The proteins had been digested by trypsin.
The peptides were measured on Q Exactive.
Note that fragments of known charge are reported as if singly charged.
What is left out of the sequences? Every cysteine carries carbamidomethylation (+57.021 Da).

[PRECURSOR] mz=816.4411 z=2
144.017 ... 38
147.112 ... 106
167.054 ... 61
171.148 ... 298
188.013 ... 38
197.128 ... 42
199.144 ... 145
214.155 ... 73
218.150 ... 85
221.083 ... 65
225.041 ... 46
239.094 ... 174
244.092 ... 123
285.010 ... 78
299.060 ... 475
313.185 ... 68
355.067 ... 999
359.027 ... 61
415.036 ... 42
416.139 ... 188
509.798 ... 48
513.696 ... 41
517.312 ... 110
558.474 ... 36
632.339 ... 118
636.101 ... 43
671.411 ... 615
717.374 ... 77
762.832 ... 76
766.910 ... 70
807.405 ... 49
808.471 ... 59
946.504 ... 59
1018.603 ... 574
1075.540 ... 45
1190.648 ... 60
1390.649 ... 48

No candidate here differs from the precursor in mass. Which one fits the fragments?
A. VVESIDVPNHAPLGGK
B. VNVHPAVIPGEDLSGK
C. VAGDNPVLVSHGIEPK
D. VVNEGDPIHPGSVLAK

(D)
Matched b and y ions by option: 4 for A, 3 for B, 2 for C and 11 for D.

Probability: 0.99
Fragment matches: 147.112 y1, 171.148 a2, 199.144 b2, 218.150 y2, 244.092 int(NE), 313.185 b3, 416.139 int(NEGD), 509.798 y10^2+, 671.411 y7, 717.374 y14^2+, 766.910 y15^2+, 808.471 y8, 1018.603 y10, 1190.648 y12